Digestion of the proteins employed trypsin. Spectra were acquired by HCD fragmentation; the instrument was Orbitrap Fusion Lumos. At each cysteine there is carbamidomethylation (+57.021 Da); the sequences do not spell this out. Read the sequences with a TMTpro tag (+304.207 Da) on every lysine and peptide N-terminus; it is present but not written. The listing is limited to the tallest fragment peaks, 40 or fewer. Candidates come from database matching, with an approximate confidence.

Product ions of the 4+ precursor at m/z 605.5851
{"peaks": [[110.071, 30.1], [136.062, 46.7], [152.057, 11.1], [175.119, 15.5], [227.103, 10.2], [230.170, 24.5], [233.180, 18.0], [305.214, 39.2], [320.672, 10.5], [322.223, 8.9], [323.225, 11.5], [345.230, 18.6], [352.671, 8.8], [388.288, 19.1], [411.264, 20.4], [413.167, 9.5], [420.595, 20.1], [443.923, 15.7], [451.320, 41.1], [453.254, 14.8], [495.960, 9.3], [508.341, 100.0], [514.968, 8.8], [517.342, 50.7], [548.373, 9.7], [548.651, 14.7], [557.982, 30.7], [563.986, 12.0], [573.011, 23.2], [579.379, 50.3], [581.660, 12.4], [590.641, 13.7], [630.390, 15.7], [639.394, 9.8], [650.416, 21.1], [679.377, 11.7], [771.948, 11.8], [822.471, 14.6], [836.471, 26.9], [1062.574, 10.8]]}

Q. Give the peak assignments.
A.
m/z 227.10: int PE
m/z 305.21: intact tag
m/z 322.22: b3+++
m/z 413.17: int EPEG
m/z 451.32: y1
m/z 453.25: b6+++
m/z 508.34: y2
m/z 517.34: b4-H3PO4++
m/z 579.38: y3
m/z 590.64: b10+++
m/z 630.39: b6-H3PO4++
m/z 650.42: y4
m/z 679.38: b6++
m/z 771.95: b9-H3PO4++
m/z 1062.57: y8

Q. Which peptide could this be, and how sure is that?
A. RKAS[Phospho]PEPEGEAAGK
Assignment confidence: very high, 99%
Not ruled out: none

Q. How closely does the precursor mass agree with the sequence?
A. Expected m/z 605.5845; deviation +1.0 ppm.

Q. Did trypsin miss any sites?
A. missed=2; after R1 and K2.

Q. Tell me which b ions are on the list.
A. b3, b6 and b10.